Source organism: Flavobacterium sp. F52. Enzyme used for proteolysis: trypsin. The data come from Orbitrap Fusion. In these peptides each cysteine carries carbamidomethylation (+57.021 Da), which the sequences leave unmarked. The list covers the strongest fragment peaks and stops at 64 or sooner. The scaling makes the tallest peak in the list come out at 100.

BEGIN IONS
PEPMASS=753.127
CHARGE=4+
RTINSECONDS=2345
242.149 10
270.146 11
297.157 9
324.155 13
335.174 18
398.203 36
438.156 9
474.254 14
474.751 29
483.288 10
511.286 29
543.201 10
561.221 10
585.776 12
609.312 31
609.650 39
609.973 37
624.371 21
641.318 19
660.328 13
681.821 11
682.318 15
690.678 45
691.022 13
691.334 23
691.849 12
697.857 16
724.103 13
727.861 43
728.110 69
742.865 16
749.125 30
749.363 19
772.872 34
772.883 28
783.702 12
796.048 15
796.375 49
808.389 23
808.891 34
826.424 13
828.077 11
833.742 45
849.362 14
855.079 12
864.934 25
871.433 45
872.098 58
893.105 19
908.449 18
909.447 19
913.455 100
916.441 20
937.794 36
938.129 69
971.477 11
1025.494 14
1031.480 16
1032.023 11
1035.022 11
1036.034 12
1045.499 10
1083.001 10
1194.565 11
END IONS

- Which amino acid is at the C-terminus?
  Lysine, symbol K.

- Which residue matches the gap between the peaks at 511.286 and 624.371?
  Gap 113.085: leucine or isoleucine (L/I), residue mass 113.084.

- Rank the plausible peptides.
  TPAQLISDN(deam)DKPLAYGYVDDRDILMGK (prob. 85%); TPAQLISDNDKPLAYGYVDDRDILMGK as its M+1 isotope (prob. 5%)

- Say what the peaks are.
  913.455 is y16 2+, 728.110 is y26 4+ isotope, 938.129 is y25 3+ isotope, 871.433 is y23 3+, 833.742 is y22 3+, 727.861 is y26 4+, 609.650 is y16 3+ isotope, 398.203 is b4, 937.794 is y25 3+, 772.872 is y13 2+, 808.891 is y14 2+ isotope, 609.312 is y16 3+, 511.286 is b5, 864.934 is y15 2+, 808.389 is y14 2+, 691.334 is y12 2+, 624.371 is b6, 916.441 is b17-NH3 2+, 641.318 is b12 2+, 335.174 is y3, 697.857 is b13 2+, 796.048 is y21 3+, 474.254 is y8 2+, 826.424 is b8, 1035.022 is y18 2+, 270.146 is b3, 483.288 is a5, 1045.499 is y9-NH3, 242.149 is a3, 297.157 is PAQ internal